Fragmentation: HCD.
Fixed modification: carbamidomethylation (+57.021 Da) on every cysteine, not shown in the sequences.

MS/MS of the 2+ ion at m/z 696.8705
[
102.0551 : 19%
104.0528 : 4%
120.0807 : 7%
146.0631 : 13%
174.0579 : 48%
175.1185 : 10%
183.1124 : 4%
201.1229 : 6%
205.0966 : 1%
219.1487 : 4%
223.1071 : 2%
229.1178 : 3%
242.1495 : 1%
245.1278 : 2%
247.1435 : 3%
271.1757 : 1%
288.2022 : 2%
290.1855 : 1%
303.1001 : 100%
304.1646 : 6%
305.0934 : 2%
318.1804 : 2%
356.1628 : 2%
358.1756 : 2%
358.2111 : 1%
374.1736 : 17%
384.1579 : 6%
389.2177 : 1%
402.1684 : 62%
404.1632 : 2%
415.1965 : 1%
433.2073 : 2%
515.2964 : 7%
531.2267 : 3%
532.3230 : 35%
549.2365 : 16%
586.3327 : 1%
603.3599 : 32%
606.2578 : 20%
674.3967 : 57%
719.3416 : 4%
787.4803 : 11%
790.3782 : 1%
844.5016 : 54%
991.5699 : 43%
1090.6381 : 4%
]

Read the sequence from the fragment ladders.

For the precursor at m/z 696.8705 in charge state 2+, the neutral mass is 1391.726 Da.

Stepping through the y ions from the C-terminus, beginning from water plus a proton (19.018):
y1 175.1185: +156.1007 = R
y2 288.2022: +113.0837 = L/I
y4 532.3230: +244.1208 = a gap that fits F + P, or L/I + M (order open)
y5 603.3599: +71.0369 = A
y6 674.3967: +71.0368 = A
y7 787.4803: +113.0836 = L/I
y8 844.5016: +57.0213 = G
y9 991.5699: +147.0683 = F
y10 1090.6381: +99.0682 = V
End of the y ladder to MH+: 302.10 = unidentified residues

b ions, from the N-terminus, starting at a proton (1.007):
b1 174.0579: +173.0506 = M with the terminal +42.01
b2 303.1001: +129.0422 = E
b3 402.1684: +99.0683 = V
b4 549.2365: +147.0681 = F
b5 606.2578: +57.0213 = G
b6 719.3416: +113.0838 = L/I
b7 790.3782: +71.0366 = A

These steps get as far as (+42.01)-MEVFGLAA[244.1208 Da]LR, leaving the gaps open. L is written for L/I.

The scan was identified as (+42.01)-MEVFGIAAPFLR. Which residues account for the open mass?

244.1208 = PF (calculated 244.121)
Whole peptide: calculated 1391.727 Da, measured 1391.726.

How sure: very strong
Explained peaks:
175.1185	y1
288.2022	y2
532.3230	y4
603.3599	y5
674.3967	y6
787.4803	y7
844.5016	y8
991.5699	y9
1090.6381	y10
174.0579	b1
303.1001	b2
402.1684	b3
549.2365	b4
606.2578	b5
719.3416	b6
790.3782	b7
271.1757	y2-NH3
515.2964	y4-NH3
586.3327	y5-NH3
384.1579	b3-H2O
531.2267	b4-H2O
146.0631	a1
374.1736	a3
201.1229	internal EV-CO
205.0966	internal FG
219.1487	internal VF-CO
229.1178	internal EV
242.1495	internal GIA
245.1278	internal PF
247.1435	internal VF
304.1646	internal VFG
318.1804	internal FGI
358.2111	internal PFL
389.2177	internal FGIA
433.2073	internal EVFG
102.0551	immonium E
104.0528	immonium M
120.0807	immonium F